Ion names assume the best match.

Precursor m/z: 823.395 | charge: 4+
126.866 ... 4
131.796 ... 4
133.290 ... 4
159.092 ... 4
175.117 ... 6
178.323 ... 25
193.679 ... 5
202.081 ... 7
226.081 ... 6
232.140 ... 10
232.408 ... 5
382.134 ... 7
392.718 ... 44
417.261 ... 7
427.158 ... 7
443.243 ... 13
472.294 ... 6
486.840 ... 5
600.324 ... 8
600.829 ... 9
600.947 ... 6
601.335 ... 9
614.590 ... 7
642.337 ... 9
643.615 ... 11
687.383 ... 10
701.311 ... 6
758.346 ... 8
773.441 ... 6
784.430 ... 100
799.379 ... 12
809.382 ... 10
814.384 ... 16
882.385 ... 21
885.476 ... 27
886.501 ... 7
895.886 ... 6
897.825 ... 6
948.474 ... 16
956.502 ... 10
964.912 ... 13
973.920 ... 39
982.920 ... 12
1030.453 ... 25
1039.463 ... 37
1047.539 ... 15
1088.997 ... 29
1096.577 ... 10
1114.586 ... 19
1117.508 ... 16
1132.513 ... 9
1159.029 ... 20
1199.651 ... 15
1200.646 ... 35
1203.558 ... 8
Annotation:
175.117: y1
687.383: y7
784.430: y8
392.718: y8++
885.476: y9
443.243: y9++
1114.586: y12
382.134: b3
882.385: b7
701.311: b12++
895.886: b16++
982.920: b18++
1039.463: b19++
1088.997: b20++
1117.508: b21++
1203.558: b23++
1096.577: y12-H2O
973.920: b18-H2O++
1030.453: b19-H2O++
1159.029: b22-H2O++
202.081: int. NS
159.092: Imm-W
Best hit: DEHRGTWPYSTANSSTSSLVGTATPGGTPTVR (confidence 90%)
Mods: none; Formula: C139H216N42O51; Backbone bonds with an ion: 12 of 31; Order taken from the database: D1-H3, R4-W7, P8-A12, N13-T16, T22-A23, G26-V31

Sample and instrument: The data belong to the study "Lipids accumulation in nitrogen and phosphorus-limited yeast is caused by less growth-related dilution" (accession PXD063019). Species in the dataset: Yarrowia lipolytica and Rhodotorula toruloides. Recorded for this sample: strain: IFO0880; material: cells; method: label-free data-dependent acquisition, Orbitrap Fusion Lumos. The proteins had been digested by trypsin. Tandem mass spectra were obtained by HCD.